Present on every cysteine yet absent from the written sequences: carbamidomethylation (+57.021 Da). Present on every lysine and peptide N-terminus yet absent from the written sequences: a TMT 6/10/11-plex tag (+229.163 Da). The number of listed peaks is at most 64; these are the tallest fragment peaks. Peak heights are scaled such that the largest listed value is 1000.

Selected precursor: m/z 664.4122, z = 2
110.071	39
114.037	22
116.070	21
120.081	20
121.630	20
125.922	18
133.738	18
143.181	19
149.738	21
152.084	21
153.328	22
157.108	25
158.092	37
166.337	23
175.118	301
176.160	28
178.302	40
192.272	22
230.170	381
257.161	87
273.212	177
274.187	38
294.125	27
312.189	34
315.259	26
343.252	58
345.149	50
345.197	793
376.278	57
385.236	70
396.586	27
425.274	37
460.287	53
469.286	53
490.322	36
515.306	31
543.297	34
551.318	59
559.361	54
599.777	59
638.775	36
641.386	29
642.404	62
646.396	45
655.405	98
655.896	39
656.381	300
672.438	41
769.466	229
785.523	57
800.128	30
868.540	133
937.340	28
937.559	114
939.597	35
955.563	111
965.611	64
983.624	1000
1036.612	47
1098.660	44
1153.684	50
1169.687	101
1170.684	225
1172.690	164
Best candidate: DPTLLVSVVR
Confidence in the match: near certain
Chemical formula: C57[13C]4H107N14[15N]O17 | Calculated mass: 1326.8074 Da | Mass error: +1.8 ppm | Explained intensity: 68% | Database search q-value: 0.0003 | Precursor neutral mass: 1326.810 Da | Order taken from the database: P2-T3
Peak annotations: y1-18 at 157.108, y1-17 at 158.092, y1 at 175.118, whole tag at 230.170, y2-17 at 257.161, y2 at 274.187, int(PTL) at 312.189, b1 at 345.197, int(PTLL) at 425.274, y4 at 460.287, a3 at 515.306, b3 at 543.297, y5 at 559.361, precursor-18^2 at 655.405, precursor-17^2 at 655.896, b4 at 656.381, y6 at 672.438, b5 at 769.466, y7 at 785.523, b6 at 868.540, b7-18 at 937.559, b7 at 955.563, y9-18 at 965.611, y9 at 983.624

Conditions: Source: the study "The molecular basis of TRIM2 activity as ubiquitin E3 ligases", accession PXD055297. The study's record names Homo sapiens and Mus musculus. Sample conditions: method: TMT isobaric labelling, high pH reversed-phase fractionation, nanoLC-MS/MS DDA; fraction: fraction 3. Digestion protease: trypsin. Precursors were fragmented using HCD.